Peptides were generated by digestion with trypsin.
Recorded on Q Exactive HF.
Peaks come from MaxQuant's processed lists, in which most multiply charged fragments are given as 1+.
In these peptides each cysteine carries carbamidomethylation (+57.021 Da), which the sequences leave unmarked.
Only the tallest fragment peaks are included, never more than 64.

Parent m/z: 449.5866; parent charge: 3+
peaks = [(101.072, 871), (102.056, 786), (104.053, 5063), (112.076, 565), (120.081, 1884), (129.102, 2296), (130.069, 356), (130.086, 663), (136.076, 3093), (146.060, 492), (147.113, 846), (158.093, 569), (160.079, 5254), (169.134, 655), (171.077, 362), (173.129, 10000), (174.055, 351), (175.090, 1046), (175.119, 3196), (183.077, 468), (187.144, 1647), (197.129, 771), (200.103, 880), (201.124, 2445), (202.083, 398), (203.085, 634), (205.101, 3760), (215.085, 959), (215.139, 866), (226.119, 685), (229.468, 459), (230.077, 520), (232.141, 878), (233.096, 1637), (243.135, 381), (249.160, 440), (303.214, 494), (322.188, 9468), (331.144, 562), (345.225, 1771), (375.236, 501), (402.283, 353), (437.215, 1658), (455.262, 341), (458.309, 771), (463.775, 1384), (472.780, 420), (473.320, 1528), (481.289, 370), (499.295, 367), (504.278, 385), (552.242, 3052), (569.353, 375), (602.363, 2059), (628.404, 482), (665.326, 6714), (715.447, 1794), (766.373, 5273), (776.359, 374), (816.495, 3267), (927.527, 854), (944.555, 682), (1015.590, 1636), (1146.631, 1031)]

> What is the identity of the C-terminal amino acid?
Residue: arginine (R).

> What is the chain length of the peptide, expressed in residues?
Number of residues: 12.

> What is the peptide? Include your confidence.
  SLMAQTLEAVKR: almost certain

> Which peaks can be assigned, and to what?
101.072 [Q immonium]; 102.056 [E immonium]; 104.053 [M immonium]; 158.093 [y1-NH3]; 173.129 [a2]; 175.119 [y1]; 201.124 [b2]; 303.214 [y2]; 331.144 [MAQ internal]; 402.283 [y3]; 463.775 [y8-H2O++]; 472.780 [y8++]; 473.320 [y4]; 499.295 [y9-H2O++]; 602.363 [y5]; 715.447 [y6]; 816.495 [y7]; 927.527 [y8-NH3]; 944.555 [y8]; 1015.590 [y9]; 1146.631 [y10]

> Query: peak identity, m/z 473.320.
m/z 473.320 is y4: the last 4 residues (AVKR), charge 1+.

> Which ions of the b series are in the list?
b2.

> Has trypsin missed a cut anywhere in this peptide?
Missed cleavages: 1; C-terminal to K11.